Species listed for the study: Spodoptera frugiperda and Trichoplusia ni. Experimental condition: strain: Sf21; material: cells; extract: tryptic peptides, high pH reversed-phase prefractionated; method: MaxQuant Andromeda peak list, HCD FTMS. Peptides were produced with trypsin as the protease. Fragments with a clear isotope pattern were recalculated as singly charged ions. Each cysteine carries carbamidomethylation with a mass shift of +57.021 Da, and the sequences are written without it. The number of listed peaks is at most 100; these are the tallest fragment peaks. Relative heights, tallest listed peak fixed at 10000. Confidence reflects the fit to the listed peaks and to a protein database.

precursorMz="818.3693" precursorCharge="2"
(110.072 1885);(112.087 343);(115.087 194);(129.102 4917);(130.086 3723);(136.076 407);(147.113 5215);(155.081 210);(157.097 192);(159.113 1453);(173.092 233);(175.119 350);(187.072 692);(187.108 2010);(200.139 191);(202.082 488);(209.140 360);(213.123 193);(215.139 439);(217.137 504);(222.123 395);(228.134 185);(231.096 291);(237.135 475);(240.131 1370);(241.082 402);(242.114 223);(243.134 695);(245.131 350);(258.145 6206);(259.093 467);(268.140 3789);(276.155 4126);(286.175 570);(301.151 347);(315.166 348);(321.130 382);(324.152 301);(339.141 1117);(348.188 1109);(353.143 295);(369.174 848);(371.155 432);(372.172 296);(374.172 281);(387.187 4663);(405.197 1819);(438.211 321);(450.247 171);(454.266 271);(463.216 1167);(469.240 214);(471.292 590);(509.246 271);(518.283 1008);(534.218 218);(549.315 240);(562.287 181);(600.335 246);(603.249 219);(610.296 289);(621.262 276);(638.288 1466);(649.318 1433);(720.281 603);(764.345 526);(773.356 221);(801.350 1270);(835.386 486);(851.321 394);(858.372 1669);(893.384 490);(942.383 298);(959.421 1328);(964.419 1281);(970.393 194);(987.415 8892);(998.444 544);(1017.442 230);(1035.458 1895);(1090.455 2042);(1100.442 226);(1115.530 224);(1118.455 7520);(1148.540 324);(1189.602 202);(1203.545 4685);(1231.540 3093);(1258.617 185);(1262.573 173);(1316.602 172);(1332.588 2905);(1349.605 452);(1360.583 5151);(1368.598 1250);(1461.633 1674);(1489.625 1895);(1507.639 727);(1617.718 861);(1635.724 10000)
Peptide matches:
1. [-17.0265]-QRPGSEYGEMIEEK | 99%
Modified residues: cyclisation to pyroglutamate on the N-terminus
Precursor error: -0.4 ppm
Explained intensity: 78%
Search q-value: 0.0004
Measured neutral mass: 1634.724 Da
Fragment annotation: precursor 1635.724 | b9 987.415 | b10 1118.455 | y2-H2O 258.145 | y1 147.113 | b12 1360.583 | y1-H2O 129.102 | a11 1203.545 | y3-H2O 387.187 | y2 276.155 | b2 268.140 | y1-NH3 130.086 | b11 1231.540 | a12 1332.588 | a10 1090.455 | b13 1489.625 | y3 405.197 | a13 1461.633 | b8 858.372 | b6 638.288 | y5 649.318 | a9 959.421 | b7 801.350 | y12 1368.598 | y4 518.283 | int IE 243.134 | int GE 187.072 | y8 998.444 | int MI-CO 217.137 | y7 835.386 | int EE 259.093 | int IE-CO 215.139 | int PGSE 371.155 | immonium Y 136.076 | int EE-H2O 241.082 | int MI 245.131 | immonium R-NH3 112.087 | int EE-CO 231.096 | a6 610.296 | int EMI 374.172 | b6-NH3 621.262 | b5 509.246 | b10-H2O 1100.442 | int PGS 242.114 | a7 773.356 | int PGSEY 534.218 | int PG 155.081 | b9-NH3 970.393